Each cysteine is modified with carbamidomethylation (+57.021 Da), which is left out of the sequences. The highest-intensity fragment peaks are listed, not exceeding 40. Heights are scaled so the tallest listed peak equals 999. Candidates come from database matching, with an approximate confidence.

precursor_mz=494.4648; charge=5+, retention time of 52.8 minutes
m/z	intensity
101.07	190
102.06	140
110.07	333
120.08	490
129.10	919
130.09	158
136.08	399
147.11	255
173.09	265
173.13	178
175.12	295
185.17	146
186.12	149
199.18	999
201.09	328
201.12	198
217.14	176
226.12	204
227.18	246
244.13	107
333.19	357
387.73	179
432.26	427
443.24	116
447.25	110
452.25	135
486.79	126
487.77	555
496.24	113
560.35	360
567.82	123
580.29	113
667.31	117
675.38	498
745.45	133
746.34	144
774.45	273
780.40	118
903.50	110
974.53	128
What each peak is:
101.07: Q immonium
102.06: E immonium
110.07: H immonium
173.09: AE-CO internal
173.13: SI-CO internal
175.12: y1
199.18: a2
201.09: AE internal
201.12: SI internal
227.18: b2
244.13: KD internal
333.19: y3
387.73: y7(2+)
432.26: y4
443.24: y8-H2O(2+)
447.25: b9(2+)
452.25: y8(2+)
487.77: y9(2+)
560.35: y5
567.82: b11(2+)
675.38: y6
774.45: y7
903.50: y8
974.53: y9
Top hit: IIGAKDHASIQM[Oxidation]NVAEVDKVTGR
Reliability: high
Runners-up: none
Monoisotopic mass: 2467.2853 Da
Error: +0.9 ppm
Explained intensity: 64%
Protein: Small ribosomal subunit protein eS21 (RPS21, P63220)
Residues: 23-45
Neutral mass: 2467.288 Da
Residues the ladder does not order: G3-S9, I10-Q11, M12-V14, T21-G22

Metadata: Derived from Homo sapiens. Sample conditions: material: peripheral blood mononuclear cells; treatment: inflammatory stimulation; extract: nuclear proteins; method: Q Exactive LC-MS/MS. Digest: trypsin. Acquired with HCD fragmentation.